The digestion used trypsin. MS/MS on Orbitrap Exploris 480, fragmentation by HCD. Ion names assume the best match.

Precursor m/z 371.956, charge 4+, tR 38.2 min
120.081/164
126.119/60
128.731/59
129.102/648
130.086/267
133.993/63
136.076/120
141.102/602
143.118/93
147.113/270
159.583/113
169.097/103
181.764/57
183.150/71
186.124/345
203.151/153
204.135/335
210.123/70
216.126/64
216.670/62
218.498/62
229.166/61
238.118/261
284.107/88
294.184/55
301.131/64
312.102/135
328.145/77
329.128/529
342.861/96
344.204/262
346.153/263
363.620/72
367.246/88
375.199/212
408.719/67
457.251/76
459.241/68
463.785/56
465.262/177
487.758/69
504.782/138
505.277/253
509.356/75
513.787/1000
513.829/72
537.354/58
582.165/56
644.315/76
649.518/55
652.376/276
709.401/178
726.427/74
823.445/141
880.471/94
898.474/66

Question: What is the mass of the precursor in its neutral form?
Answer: From (m/z − 1.00728) × 4 we get 1483.795 Da.

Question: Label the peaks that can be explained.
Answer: y1-H2O = 129.102, y1-NH3 = 130.086, y1 = 147.113, b1 = 186.124, y2 = 204.135, b2-H2O = 328.145, b2-NH3 = 329.128, y10^3 = 342.861, b2 = 346.153, int PIR = 367.246, y4 = 375.199, y8^2 = 408.719, b3 = 459.241, y9^2 = 465.262, y10-H2O^2 = 504.782, y10-NH3^2 = 505.277, y10^2 = 513.787, int PIRGI = 537.354, int PIRGID = 652.376

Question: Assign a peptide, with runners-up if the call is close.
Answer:
* [+57.0215]-KC[+57.0215]LPIRGIDGNGK: 85%
* K[+57.0215]C[+57.0215]LPIRGIDGNGK: 5%

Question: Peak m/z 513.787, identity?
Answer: That peak, m/z 513.787, is y10^2: the last 10 residues (PIRGIDGNGK), charge 2+.

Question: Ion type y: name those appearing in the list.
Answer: y1, y2, y4, y8, y9 and y10.